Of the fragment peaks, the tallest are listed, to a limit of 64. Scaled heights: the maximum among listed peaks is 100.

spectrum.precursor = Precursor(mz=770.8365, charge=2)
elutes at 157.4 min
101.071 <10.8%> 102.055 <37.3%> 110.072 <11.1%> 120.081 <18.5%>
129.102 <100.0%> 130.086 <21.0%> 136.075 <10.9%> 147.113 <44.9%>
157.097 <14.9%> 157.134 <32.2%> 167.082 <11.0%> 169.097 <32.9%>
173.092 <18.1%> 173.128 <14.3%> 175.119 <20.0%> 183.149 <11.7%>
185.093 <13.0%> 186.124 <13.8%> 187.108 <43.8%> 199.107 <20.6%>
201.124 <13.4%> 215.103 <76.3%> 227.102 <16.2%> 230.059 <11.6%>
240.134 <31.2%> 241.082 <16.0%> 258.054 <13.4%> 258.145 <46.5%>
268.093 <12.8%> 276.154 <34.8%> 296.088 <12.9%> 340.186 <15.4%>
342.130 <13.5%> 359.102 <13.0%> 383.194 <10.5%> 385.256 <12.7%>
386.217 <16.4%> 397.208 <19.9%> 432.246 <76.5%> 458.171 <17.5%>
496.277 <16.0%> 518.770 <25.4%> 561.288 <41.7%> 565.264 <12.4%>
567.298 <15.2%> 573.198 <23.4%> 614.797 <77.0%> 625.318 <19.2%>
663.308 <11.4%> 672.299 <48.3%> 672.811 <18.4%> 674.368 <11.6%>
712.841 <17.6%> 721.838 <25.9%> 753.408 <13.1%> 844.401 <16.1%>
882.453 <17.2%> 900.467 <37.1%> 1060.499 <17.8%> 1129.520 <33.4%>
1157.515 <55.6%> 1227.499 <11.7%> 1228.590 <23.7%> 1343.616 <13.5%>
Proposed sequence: VDVS(+79.97)C(+57.02)EPLEGVEK (confidence 0.99)
Modifications: phosphorylation on S4 and carbamidomethylation on C5
Theoretical neutral mass: 1539.6528 Da
Error: +3.7 ppm
From protein: TP53-binding protein 1 (TP53BP1, Q12888)
Protein's organism: Homo sapiens
Measured neutral mass: 1539.658 Da
Residues whose order the peaks leave open: V1-D2, G10-V11
Assignments:
m/z 129.102: y_1-H2O
m/z 614.797: y_11-H3PO4++
m/z 432.246: y_4
m/z 215.103: b_2
m/z 258.145: y_2-H2O
m/z 147.113: y_1
m/z 187.108: a_2
m/z 561.288: y_5
m/z 102.055: imm(E)
m/z 900.467: y_8
m/z 276.154: y_2
m/z 1129.520: y_10-H3PO4
m/z 1228.590: y_11-H3PO4
m/z 130.086: y_1-NH3
m/z 199.107: int EP-CO
m/z 397.208: int PLEG
m/z 625.318: int PLEGVE
m/z 1060.499: y_9
m/z 882.453: y_8-H2O
m/z 386.217: y_7++
m/z 227.102: int EP
m/z 496.277: int PLEGV
m/z 340.186: int EPL
m/z 157.097: int GV
m/z 1343.616: y_12-H3PO4
m/z 753.408: y_7-H2O
m/z 565.264: y_10-H3PO4++
m/z 1227.499: y_10
m/z 674.368: y_6
m/z 383.194: b_4-H3PO4

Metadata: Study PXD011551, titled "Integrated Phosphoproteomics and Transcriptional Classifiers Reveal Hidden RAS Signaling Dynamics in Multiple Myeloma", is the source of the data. Organism of origin: Homo sapiens. Sample conditions: health: multiple myeloma; strain: AMO-1; extract: phosphopeptide enrichment (Fe3+-IMAC). Protease used: trypsin. These are HCD spectra acquired on Q Exactive Plus.